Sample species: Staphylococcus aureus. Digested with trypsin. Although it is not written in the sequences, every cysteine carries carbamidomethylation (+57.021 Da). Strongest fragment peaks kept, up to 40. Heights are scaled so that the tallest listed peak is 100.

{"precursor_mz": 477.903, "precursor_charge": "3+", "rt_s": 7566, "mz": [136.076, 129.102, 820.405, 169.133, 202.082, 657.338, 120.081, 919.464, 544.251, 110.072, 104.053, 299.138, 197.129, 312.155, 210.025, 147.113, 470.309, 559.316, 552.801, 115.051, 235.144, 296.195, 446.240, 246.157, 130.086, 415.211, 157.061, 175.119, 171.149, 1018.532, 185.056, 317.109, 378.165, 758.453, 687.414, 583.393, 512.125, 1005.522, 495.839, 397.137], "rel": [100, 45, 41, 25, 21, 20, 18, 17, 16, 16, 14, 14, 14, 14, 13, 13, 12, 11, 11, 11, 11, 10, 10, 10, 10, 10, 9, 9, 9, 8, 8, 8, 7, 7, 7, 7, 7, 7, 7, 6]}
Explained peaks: 147.113 [y1], 415.211 [y3], 544.251 [y4], 657.338 [y5], 820.405 [y6], 919.464 [y7], 1018.532 [y8], 202.082 [b2], 317.109 [b3], 129.102 [y1-H2O], 130.086 [y1-NH3], 185.056 [b2-NH3], 397.137 [b4-NH3], 169.133 [internal-PV-CO], 197.129 [internal-PV], 296.195 [internal-PVV], 312.155 [internal-DPV], 104.053 [immonium M], 110.072 [immonium H], 136.076 [immonium Y]
Peptide matches:
  SNDPVVYLEHMK 0.99
Molecular formula: C63H98N16O20S
Explained intensity: 68%
Backbone bonds with an ion: 9 of 11
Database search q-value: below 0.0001
Precursor neutral mass: 1430.687 Da